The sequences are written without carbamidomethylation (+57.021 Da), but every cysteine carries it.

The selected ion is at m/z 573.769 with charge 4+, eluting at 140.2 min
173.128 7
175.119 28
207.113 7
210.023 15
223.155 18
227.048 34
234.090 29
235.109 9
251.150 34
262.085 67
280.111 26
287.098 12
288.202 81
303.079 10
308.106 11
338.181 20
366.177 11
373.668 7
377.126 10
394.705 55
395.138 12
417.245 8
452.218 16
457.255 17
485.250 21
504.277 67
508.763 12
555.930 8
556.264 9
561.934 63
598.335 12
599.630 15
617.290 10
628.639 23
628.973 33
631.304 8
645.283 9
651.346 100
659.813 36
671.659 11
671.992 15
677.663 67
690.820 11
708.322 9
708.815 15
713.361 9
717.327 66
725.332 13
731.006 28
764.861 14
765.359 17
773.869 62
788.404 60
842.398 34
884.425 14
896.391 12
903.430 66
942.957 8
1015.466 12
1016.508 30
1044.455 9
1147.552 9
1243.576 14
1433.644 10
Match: TCFSLHLDGNMLDHFSELR (99%)
Molecular formula: C99H150N28O31S2 | Calculated mass: 2291.0463 Da | Matched intensity: 85% | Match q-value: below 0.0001 | Protein's organism: Mus musculus | Precursor neutral mass: 2291.047 Da
Annotated peaks:
ion	m/z
y1 +R	175.119
y2 +L	288.202
y3 +E	417.245
y4 +S	504.277
y5 +F	651.346
y6 +H	788.404
y6++	394.705
y7 +D	903.430
y7++	452.218
y8 +L	1016.508
y8++	508.763
y9 +M	1147.552
y10++ +N	631.304
y11++ +G	659.813
y12 +D	1433.644
y12++	717.327
y13++ +L	773.869
y14++ +H	842.398
y14+++	561.934
y15+++ +L	599.630
y16+++ +S	628.639
y17+++ +F	677.663
y18+++ +C	731.006
b2 +TC	262.085
b6++	373.668
y10-H2O	1243.576
y12-H2O++	708.322
y12-NH3++	708.815
y13-H2O++	764.861
y13-NH3++	765.359
a2	234.090
int(FS-CO)	207.113
int(LH-CO)	223.155
int(FS)	235.109
int(LH)	251.150
int(CF-CO)	280.111
int(DGN)	287.098
int(CF)	308.106
int(SLH)	338.181
int(HLD)	366.177
int(CFS-H2O)	377.126
int(CFS)	395.138
int(FSLH)	485.250
y16+++ M+1	628.973

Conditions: Organisms in this study: Homo sapiens and Mus musculus. Digested with trypsin. Mass spectrometer used: Q Exactive.